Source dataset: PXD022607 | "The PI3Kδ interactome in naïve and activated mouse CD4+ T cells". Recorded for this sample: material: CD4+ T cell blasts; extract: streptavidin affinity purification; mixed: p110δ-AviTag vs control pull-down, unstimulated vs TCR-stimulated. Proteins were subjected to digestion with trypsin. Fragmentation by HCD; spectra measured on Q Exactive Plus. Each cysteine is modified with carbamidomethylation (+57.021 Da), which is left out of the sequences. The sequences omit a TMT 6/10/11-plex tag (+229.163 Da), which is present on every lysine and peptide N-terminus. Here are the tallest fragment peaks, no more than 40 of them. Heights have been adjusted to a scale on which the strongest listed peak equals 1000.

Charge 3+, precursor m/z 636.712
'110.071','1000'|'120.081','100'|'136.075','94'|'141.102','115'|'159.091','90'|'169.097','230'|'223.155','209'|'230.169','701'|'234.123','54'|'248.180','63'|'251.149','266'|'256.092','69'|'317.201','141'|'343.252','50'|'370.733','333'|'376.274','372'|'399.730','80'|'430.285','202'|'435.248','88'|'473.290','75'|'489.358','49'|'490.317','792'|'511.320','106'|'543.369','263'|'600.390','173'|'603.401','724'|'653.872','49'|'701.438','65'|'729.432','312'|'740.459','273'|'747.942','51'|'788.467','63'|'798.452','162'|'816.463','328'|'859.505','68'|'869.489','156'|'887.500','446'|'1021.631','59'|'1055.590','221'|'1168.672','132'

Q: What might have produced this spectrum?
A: {"SLLGESAPALHLNK": "99%"}

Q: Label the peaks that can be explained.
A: 376.274 [y1] | 490.317 [y2] | 603.401 [y3] | 740.459 [y4] | 370.733 [y4++] | 1021.631 [y7] | 511.320 [y7++] | 317.201 [b1] | 430.285 [b2] | 543.369 [b3] | 600.390 [b4] | 729.432 [b5] | 816.463 [b6] | 887.500 [b7] | 1055.590 [b9] | 1168.672 [b10] | 473.290 [y2-NH3] | 798.452 [b6-H2O] | 869.489 [b7-H2O] | 701.438 [a5] | 788.467 [a6] | 859.505 [a7] | 141.102 [internal AP-CO] | 169.097 [internal AP] | 223.155 [internal LH-CO] | 251.149 [internal LH] | 110.071 [immonium H] | 230.169 [tag ion]

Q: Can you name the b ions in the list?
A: b1, b2, b3, b4, b5, b6, b7, b9 and b10.